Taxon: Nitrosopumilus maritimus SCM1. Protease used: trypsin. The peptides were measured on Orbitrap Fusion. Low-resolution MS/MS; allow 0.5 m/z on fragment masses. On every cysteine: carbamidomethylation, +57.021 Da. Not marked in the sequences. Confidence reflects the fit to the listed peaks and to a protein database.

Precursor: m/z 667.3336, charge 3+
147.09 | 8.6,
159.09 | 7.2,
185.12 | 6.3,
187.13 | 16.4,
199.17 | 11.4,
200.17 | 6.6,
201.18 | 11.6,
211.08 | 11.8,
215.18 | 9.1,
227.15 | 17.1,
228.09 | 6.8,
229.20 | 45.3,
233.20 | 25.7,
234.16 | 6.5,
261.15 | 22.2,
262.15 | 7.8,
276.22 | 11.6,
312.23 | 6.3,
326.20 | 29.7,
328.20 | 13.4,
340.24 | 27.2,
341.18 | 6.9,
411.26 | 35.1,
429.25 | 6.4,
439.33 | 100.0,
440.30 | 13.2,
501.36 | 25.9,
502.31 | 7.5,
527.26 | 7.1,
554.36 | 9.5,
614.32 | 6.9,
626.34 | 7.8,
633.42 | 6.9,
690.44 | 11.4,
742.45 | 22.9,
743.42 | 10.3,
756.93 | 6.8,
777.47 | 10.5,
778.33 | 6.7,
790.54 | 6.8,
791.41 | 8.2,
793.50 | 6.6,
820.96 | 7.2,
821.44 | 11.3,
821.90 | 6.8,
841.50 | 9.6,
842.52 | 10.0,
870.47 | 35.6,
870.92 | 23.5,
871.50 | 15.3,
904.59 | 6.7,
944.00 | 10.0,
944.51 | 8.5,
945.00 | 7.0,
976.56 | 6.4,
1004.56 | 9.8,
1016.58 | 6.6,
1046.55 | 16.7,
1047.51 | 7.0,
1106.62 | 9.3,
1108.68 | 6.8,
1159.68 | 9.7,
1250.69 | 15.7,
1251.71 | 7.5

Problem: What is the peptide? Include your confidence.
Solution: IFVETCPHYLTLSYEK
Chance of being right: 99%

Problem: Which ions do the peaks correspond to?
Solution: 147.09 = y1 +K; 276.22 = y2 +E; 439.33 = y3 +Y; 1016.58 = y8; 1250.69 = y10 +PH; 820.96 = y13++ +ETC; 870.47 = y14++ +V; 944.00 = y15++ +F; 261.15 = b2 +IF; 233.20 = a2; 440.30 = y3 isotope; 1251.71 = y10 isotope

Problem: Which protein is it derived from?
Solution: Dihydropyrimidinase (Nmar_0214, A9A2Y2), residues 271 to 286.